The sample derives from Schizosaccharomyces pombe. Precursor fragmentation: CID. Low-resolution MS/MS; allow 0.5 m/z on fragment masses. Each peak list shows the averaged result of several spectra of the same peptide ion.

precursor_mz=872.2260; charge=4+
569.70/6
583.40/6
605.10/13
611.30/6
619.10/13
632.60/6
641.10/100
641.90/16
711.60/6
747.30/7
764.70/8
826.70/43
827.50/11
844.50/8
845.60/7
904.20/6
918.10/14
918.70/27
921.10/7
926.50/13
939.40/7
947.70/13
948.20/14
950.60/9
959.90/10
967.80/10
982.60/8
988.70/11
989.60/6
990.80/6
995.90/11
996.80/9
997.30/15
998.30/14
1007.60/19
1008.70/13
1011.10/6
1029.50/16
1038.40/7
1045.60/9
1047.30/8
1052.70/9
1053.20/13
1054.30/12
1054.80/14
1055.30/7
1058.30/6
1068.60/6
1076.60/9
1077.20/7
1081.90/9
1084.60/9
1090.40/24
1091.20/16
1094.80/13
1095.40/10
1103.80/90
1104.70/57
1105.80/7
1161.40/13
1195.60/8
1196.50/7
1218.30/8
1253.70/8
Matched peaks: 611.30 (y5), 1007.60 (y9), 1195.60 (y11 +ST), 826.70 (y15(2+)), 948.20 (y17(2+) +NE), 1103.80 (y20(2+) +VIV), 1161.40 (y21(2+) +D), 711.60 (b7), 1052.70 (b10 +NRA), 583.40 (b11(2+) +I), 641.10 (b12(2+) +D), 918.10 (b17(2+)), 967.80 (b18(2+) +V), 1011.10 (b19(2+) +S), 764.70 (b21(3+) +NR), 1008.70 (y9+i), 1196.50 (y11+i)
Leading candidate: TVIAVARNRAIDVIVNEVSNRSTPSLVSYGER (99%)
Theoretical neutral mass: 3484.8750 Da
Bond coverage: 11 of 31
Residues whose order the peaks leave open: T1-R7, N8-A10, V13-V15, N16-E17, N20-R21, S22-T23, P24-V27, S28-R32